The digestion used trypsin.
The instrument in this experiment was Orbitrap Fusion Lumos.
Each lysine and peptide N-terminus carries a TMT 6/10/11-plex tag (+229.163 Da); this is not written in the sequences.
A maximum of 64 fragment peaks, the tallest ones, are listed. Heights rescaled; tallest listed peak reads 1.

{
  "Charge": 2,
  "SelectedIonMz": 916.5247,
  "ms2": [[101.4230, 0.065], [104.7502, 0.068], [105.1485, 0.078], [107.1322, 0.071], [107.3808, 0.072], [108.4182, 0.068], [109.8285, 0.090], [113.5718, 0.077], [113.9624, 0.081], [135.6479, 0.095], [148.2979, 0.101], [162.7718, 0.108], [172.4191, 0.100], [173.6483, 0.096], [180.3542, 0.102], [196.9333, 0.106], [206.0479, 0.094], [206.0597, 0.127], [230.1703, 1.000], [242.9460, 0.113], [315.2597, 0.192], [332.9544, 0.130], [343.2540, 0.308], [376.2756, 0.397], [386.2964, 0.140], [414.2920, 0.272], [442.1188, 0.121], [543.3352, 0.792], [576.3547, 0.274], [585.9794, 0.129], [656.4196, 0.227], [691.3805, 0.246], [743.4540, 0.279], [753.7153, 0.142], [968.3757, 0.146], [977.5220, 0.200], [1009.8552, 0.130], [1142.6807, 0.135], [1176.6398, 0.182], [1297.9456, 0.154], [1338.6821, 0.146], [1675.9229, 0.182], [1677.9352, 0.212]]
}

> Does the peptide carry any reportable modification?
No, none.

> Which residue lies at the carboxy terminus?
Residue: lysine (K).

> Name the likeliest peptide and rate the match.
LAEISLGIDDEAK (high, 99%)

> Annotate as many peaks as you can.
- 230.1703: tag ion
- 315.2597: a1
- 343.2540: b1
- 376.2756: y1
- 386.2964: a2
- 414.2920: b2
- 543.3352: b3
- 576.3547: y3
- 656.4196: b4
- 691.3805: y4
- 743.4540: b5
- 1176.6398: y9